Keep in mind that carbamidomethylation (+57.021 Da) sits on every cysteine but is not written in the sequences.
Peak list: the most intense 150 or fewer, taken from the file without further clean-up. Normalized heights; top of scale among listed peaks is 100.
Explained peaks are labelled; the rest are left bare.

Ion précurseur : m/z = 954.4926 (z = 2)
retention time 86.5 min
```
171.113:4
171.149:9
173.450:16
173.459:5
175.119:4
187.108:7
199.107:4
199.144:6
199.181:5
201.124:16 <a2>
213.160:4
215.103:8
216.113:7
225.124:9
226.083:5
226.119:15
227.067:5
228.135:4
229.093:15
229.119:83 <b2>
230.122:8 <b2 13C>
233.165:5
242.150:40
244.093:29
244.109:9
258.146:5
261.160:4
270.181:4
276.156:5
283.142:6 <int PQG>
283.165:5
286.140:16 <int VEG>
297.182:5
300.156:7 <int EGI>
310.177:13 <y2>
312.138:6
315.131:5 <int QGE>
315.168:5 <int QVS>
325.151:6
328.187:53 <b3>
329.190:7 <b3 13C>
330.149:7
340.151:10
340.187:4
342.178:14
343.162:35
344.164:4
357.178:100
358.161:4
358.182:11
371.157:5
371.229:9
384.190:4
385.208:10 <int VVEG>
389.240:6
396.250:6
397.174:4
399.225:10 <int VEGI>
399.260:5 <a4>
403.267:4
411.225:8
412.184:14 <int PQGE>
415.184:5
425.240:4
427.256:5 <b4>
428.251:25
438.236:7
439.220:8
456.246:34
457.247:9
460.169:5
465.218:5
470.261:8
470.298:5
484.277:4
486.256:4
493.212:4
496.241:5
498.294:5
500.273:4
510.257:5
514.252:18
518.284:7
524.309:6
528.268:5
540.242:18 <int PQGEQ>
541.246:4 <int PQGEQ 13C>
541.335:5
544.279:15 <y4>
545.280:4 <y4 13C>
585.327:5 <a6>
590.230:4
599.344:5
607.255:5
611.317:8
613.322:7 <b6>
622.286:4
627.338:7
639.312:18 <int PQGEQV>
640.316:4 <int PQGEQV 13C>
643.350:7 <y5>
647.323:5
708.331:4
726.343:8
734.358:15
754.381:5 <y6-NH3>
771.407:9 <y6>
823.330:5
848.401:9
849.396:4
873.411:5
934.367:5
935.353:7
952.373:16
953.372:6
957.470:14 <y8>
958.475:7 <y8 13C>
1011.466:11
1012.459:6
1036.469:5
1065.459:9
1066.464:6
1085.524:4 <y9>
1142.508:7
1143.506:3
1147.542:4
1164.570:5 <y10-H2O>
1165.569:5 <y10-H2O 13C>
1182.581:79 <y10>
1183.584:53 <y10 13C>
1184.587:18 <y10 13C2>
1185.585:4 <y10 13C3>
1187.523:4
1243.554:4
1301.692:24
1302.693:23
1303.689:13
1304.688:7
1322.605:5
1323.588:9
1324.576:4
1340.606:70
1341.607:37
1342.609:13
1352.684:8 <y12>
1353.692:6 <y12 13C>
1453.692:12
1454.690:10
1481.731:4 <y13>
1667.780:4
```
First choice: VEVVEGIPQGEQVSFYK
How sure: very high
Lower-ranked matches: -
Mods: none
Elemental formula: C87H134N20O28
Calculated mass: 1906.9676 Da
Matched intensity: 34%
Bond coverage: 12 of 16
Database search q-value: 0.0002
Measured neutral mass: 1906.971 Da
Residues the ladder does not order: V1-E2, G10-E11, S14-F15, Y16-K17
Another precursor seems to contribute: IQDVLPTMYNSEEIEK/2 at m/z 954.97, with b2 242.150, y2 276.156, b3 357.178, y3 389.240, b4 456.246, y4 518.284, y5 647.323, y6 734.358, y7 848.401, y8 1011.466, y9 1142.508, y10 1243.554, y11 1340.606, y12 1453.692, y14 1667.780

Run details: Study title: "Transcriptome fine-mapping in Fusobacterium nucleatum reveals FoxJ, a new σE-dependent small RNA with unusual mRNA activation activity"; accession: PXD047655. Sample organism: Fusobacterium nucleatum subsp. nucleatum ATCC 23726. Gel band excision with in-gel trypsin digestion, or reduction/alkylation, acetone precipitation, Lys-C/trypsin digestion of total protein; nanoLC-MS/MS on Orbitrap Fusion ETD with EASY-nLC 1000; MaxQuant label-free quantification. Sample details: strain: ATCC 23726; material: cells; genome: NZ_CP028109.1. Digestion: trypsin. The instrument in this experiment was Orbitrap Fusion; ions were fragmented by HCD.